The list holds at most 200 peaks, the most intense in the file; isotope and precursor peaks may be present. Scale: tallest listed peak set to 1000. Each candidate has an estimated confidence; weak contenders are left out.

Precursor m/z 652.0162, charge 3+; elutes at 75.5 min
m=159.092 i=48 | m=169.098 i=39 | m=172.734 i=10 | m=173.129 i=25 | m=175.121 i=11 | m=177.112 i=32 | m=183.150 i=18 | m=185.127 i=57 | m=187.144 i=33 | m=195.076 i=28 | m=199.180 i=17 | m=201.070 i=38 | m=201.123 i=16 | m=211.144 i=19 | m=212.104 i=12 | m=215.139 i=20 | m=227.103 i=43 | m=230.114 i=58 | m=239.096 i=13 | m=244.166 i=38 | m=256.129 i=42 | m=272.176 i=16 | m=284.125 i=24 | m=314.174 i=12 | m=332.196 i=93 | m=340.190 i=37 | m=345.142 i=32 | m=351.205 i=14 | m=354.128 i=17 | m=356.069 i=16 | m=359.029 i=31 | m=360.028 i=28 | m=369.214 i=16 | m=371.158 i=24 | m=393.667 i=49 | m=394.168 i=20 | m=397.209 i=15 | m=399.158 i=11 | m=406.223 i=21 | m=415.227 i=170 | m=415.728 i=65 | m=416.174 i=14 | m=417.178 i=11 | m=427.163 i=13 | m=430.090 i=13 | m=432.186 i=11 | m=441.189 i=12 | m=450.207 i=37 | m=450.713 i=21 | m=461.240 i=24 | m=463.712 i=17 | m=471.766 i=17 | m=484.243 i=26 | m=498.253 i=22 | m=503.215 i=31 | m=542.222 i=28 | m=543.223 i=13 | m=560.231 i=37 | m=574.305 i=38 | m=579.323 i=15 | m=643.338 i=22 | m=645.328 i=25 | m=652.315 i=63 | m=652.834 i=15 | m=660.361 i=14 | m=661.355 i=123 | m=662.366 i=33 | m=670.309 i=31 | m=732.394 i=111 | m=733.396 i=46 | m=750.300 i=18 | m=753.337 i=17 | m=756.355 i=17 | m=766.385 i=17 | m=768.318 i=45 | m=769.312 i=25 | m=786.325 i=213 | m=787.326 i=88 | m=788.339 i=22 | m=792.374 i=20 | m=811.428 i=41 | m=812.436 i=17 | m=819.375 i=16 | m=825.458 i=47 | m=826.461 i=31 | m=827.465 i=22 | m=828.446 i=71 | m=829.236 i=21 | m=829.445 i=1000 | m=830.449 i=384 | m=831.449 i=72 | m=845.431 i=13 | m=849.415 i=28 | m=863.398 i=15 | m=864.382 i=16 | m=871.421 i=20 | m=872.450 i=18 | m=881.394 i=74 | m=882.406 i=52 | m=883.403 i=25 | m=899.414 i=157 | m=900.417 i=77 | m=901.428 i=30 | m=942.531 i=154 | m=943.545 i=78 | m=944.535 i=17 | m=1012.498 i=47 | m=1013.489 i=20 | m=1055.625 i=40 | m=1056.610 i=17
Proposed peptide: TQDASGPELILPASIEFR[Label:13C(6)15N(4)] - 0.90
Mods: a heavy SILAC label on R18
Formula: C80[13C]6H138N18[15N]4O29
Bond coverage: 14 of 17
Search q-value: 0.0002
Protein: Afadin (AFDN, P55196)
Protein's organism: Homo sapiens
Precursor neutral mass: 1953.027 Da
Order taken from the database: T1-Q2, P7-E8, S14-I15
Identified fragments:
m/z 169.098: int(PA)
m/z 173.129: int(SI-CO)
m/z 183.150: int(LP-CO)
m/z 185.127: y1
m/z 201.123: int(SI)
m/z 211.144: int(LP)
m/z 212.104: b2-H2O
m/z 227.103: int(PE)
m/z 230.114: b2
m/z 256.129: int(PAS)
m/z 284.125: int(GPE)
m/z 332.196: y2
m/z 340.190: int(PEL)
m/z 345.142: b3
m/z 369.214: int(LPAS)
m/z 371.158: int(SGPE)
m/z 397.209: int(GPEL)
m/z 406.223: y7-H2O++
m/z 415.227: y7++
m/z 415.728: y7++ iso1
m/z 416.174: b4
m/z 461.240: y3
m/z 471.766: y8++
m/z 503.215: b5
m/z 542.222: b6-H2O
m/z 543.223: b6-H2O iso1
m/z 560.231: b6
m/z 645.328: int(PASIEF)
m/z 661.355: y5
m/z 732.394: y6
m/z 733.396: y6 iso1
m/z 768.318: b8-H2O
m/z 786.325: b8
m/z 787.326: b8 iso1
m/z 829.445: y7
m/z 830.449: y7 iso1
m/z 831.449: y7 iso2
m/z 871.421: a9
m/z 881.394: b9-H2O
m/z 899.414: b9
m/z 900.417: b9 iso1
m/z 942.531: y8
m/z 1012.498: b10

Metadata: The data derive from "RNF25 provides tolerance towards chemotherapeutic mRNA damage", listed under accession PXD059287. The sample derives from Homo sapiens. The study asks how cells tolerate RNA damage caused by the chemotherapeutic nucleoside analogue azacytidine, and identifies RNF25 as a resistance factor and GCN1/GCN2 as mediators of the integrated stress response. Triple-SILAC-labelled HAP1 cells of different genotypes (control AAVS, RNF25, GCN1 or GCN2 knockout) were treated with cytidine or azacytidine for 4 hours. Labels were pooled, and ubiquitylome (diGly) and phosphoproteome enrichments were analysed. Recorded for this sample: strain: HAP1; material: cells; dose: 5 µM; time: 4 hours; extract: diGly (ubiquitin remnant) peptide enrichment. Cleaved with trypsin. For these measurements the instrument was Q Exactive Plus and fragmentation was done by HCD.